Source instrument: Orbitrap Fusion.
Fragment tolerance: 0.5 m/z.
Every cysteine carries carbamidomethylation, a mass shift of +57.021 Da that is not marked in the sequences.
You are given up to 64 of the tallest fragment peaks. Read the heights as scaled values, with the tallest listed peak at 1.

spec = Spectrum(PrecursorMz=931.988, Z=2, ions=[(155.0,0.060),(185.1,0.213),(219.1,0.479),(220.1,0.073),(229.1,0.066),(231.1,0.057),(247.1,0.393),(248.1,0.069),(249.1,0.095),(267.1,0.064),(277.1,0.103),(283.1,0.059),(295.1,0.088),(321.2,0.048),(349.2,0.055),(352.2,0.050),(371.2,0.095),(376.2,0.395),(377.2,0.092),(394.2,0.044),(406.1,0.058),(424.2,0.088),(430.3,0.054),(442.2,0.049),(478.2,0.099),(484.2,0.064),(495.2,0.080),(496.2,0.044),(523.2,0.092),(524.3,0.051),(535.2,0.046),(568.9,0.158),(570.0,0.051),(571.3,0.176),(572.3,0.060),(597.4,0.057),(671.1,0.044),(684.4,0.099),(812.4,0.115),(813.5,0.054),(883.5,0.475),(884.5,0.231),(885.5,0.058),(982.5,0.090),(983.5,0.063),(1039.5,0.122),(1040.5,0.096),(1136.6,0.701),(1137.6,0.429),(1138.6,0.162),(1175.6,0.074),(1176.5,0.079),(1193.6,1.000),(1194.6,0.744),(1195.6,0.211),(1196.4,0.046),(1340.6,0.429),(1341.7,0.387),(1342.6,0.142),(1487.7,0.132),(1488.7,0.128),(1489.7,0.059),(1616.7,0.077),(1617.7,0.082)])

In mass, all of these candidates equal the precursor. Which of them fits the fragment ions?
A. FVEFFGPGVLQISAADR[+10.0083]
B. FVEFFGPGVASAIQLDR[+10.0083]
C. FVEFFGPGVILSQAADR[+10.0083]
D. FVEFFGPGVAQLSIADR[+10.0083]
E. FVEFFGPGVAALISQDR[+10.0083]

Answer: D

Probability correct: 99%
Marked peaks: 185.1 (y1); 371.2 (y3); 484.2 (y4); 571.3 (y5); 684.4 (y6); 812.4 (y7); 883.5 (y8); 442.2 (y8^2+); 982.5 (y9); 1039.5 (y10); 1136.6 (y11); 568.9 (y11^2+); 1193.6 (y12); 597.4 (y12^2+); 1340.6 (y13); 671.1 (y13^2+); 1487.7 (y14); 1616.7 (y15); 247.1 (b2); 376.2 (b3); 523.2 (b4); 283.1 (y2-17); 1175.6 (y12-18); 1176.5 (y12-17); 229.1 (b2-18); 219.1 (a2); 495.2 (a4); 377.2 (b3 iso1); 572.3 (y5 iso1); 813.5 (y7 iso1); 884.5 (y8 iso1); 983.5 (y9 iso1); 1040.5 (y10 iso1); 1137.6 (y11 iso1); 1194.6 (y12 iso1); 1341.7 (y13 iso1); 1488.7 (y14 iso1); 1617.7 (y15 iso1)